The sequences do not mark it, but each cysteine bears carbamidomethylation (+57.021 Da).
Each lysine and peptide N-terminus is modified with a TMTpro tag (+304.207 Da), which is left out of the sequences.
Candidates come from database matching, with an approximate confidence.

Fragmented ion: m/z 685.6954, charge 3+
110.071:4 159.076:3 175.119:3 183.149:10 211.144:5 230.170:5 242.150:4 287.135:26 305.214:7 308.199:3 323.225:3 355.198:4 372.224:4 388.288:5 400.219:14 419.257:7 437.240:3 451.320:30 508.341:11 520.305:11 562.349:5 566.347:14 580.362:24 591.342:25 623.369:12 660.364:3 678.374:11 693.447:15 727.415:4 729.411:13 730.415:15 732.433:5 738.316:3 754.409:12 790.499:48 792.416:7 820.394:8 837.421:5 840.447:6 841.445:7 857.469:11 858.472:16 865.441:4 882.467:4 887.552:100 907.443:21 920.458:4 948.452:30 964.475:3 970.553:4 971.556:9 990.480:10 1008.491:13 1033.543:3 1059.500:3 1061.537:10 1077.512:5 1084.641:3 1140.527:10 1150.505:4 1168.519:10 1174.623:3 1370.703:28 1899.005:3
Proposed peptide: NTASNDTCPPLEK [almost certain]
Matched intensity: 54% | Cleavages seen: 12 of 12 | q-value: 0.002 | Source protein: Junctophilin (Jph1, A6JF93) | Taxon: Rattus norvegicus | Neutral mass: 2054.064 Da
Peak assignments: y1 451.320 | y2 580.362 | y3 693.447 | y4 790.499 | y5 887.552 | b1 419.257 | b2 520.305 | b3 591.342 | b4 678.374 | b5 792.416 | b6 907.443 | b7 1008.491 | b8 1168.519 | y2-H2O 562.349 | b4-H2O 660.364 | b7-H2O 990.480 | b8-H2O 1150.505 | a8 1140.527 | internal AS 159.076 | internal PL-CO 183.149 | internal PL 211.144 | internal PPL 308.199 | internal PPLE 437.240 | tag ion 305.214

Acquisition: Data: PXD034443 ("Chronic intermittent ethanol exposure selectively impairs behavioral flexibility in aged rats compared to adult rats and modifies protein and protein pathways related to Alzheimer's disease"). Organism of origin: Rattus norvegicus. Sample conditions: material: hippocampus; time: young adult (8 weeks old at start); tmt mix: ethanol gavage and water gavage rats; fraction: 18. Proteins were proteolysed with trypsin. The instrument used was Q Exactive HF.